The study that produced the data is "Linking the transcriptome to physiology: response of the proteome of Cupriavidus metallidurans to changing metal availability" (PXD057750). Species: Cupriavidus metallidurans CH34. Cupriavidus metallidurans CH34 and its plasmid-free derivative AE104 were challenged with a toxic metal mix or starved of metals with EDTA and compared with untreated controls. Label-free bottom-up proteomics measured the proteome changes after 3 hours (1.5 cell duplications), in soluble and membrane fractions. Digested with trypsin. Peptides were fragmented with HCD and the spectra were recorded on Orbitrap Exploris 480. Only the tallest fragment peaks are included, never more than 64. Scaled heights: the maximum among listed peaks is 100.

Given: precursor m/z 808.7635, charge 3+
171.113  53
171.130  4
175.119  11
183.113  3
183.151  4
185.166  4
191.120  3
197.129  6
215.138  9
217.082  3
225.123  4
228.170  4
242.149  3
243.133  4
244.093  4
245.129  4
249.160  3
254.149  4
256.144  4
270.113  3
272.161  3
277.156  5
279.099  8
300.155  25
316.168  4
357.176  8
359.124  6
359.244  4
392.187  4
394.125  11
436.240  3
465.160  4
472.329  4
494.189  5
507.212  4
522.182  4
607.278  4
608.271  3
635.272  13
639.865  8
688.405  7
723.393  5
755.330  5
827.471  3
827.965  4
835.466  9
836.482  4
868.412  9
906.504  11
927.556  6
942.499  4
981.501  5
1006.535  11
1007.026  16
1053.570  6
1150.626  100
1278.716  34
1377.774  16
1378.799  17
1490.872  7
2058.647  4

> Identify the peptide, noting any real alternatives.
GLELGADDYLVKPFAFSELLAR
Chance of being right: 99%

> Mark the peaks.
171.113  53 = b2
171.130  4 = unknown
175.119  11 = y1
183.113  3 = unknown
183.151  4 = unknown
185.166  4 = unknown
191.120  3 = unknown
197.129  6 = unknown
215.138  9 = internal LE-CO
217.082  3 = internal SE
225.123  4 = internal LE-H2O
228.170  4 = internal VK
242.149  3 = internal LGA
243.133  4 = internal LE
244.093  4 = internal GAD
245.129  4 = internal PF
249.160  3 = internal YL-CO
254.149  4 = unknown
256.144  4 = unknown
270.113  3 = unknown
272.161  3 = a3
277.156  5 = internal YL
279.099  8 = internal DY
300.155  25 = b3
316.168  4 = internal PFA
357.176  8 = internal LGAD
359.124  6 = unknown
359.244  4 = y3
392.187  4 = unknown
394.125  11 = internal DDY
436.240  3 = unknown
465.160  4 = internal ADDY
472.329  4 = y4
494.189  5 = unknown
507.212  4 = internal DDYL
522.182  4 = unknown
607.278  4 = unknown
608.271  3 = unknown
635.272  13 = unknown
639.865  8 = y11++
688.405  7 = y6
723.393  5 = unknown
755.330  5 = unknown
827.471  3 = y14++
827.965  4 = unknown
835.466  9 = y7
836.482  4 = unknown
868.412  9 = unknown
906.504  11 = y8
927.556  6 = unknown
942.499  4 = y16++
981.501  5 = unknown
1006.535  11 = y18++
1007.026  16 = unknown
1053.570  6 = y9
1150.626  100 = y10
1278.716  34 = y11
1377.774  16 = y12
1378.799  17 = unknown
1490.872  7 = y13
2058.647  4 = unknown

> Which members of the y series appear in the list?
y1, y3, y4, y6, y7, y8, y9, y10, y11, y12, y13, y14, y16 and y18.

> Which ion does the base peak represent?
The m/z 1150.626 peak is y10, meaning the last 10 residues (PFAFSELLAR), charge 1+.

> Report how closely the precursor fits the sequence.
By calculation the m/z is 808.7652, which means an error of -2.1 ppm.